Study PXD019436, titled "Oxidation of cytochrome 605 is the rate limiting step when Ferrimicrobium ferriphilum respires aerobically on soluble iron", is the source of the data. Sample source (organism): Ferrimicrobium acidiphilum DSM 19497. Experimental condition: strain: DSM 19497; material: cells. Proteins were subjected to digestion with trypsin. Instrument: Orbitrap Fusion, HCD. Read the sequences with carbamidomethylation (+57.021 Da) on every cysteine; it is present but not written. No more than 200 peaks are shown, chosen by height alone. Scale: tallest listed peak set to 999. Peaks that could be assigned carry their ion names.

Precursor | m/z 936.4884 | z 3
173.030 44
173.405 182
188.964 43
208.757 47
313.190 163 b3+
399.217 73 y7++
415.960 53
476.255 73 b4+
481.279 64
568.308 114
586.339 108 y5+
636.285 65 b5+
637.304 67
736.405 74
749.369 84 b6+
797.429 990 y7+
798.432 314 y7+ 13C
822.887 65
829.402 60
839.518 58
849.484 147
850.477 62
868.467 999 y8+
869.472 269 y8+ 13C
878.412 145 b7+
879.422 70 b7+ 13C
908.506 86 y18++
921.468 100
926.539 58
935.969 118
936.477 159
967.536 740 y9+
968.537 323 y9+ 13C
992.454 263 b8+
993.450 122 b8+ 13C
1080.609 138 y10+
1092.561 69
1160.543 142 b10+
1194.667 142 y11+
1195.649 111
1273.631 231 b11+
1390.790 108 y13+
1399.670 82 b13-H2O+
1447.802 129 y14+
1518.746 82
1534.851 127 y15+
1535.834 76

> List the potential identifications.
AIQYCLENPAISGPVNLVAPNPVTNR (confidence 0.99)